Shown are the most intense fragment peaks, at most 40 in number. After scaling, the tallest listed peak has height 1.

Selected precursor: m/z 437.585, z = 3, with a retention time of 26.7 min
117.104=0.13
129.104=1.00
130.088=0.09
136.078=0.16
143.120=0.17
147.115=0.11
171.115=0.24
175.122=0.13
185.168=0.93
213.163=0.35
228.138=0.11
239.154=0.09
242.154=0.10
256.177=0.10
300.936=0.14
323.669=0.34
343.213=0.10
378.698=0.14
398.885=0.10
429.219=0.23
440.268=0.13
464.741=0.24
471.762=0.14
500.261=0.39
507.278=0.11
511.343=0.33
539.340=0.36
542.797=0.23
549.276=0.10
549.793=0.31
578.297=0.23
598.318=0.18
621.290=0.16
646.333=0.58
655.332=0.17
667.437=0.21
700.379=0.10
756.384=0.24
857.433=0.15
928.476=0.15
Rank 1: VIVAATTGGH[+57.0215]TAR (0.70); alternatively none of these (0.30)
Neutral mass: 1309.733 Da
Peak annotations: 175.122 -> y1 | 185.168 -> a2 | 213.163 -> b2 | 242.154 -> internal VAA | 378.698 -> y7 2+ | 429.219 -> y8 2+ | 464.741 -> y9 2+ | 500.261 -> y10 2+ | 549.793 -> y11 2+ | 598.318 -> y5 | 655.332 -> y6 | 756.384 -> y7 | 857.433 -> y8 | 928.476 -> y9

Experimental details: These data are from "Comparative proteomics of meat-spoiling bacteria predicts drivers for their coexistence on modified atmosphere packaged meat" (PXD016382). Conditions of this sample: material: bacterial cells; medium: meat simulation medium; time: exponential growth phase. The proteins were cleaved with trypsin. Note that the data were acquired on Q Exactive HF-X with HCD fragmentation.